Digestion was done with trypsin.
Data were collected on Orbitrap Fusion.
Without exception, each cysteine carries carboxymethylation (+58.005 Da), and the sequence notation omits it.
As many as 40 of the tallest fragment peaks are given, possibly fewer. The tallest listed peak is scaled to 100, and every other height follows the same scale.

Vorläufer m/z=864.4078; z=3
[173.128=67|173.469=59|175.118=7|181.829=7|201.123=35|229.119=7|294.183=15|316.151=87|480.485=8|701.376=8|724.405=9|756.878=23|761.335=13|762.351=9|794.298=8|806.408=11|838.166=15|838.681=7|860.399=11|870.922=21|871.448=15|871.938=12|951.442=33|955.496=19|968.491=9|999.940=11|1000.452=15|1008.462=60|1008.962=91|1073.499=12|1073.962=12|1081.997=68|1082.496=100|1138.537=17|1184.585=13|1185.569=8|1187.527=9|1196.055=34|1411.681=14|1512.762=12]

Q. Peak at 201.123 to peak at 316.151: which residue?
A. The gap amounts to 115.028; the matching residue is aspartate (D) at residue mass 115.027.

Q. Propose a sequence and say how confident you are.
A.
  SLDLFNCEVTNLNDYRENVFK | 99%

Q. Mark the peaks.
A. a2 173.128, b2 201.123, int(LD) 229.119, y2 294.183, b3 316.151, y12 2+ 756.878, y13 2+ 806.408, y14 2+ 870.922, y15 2+ 951.442, y7 955.496, y16-NH3 2+ 999.940, y16 2+ 1008.462, y16 2+ isotope 1008.962, y17-NH3 2+ 1073.499, y17 2+ 1081.997, y17 2+ isotope 1082.496, y18 2+ 1138.537, y9 1184.585, y19-NH3 2+ 1187.527, y19 2+ 1196.055, y11 1411.681, y12 1512.762

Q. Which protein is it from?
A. Acidic leucine-rich nuclear phosphoprotein 32 family member (A0A8D1T3A8), residues 117 to 137; number of other genes with the same peptide: 2.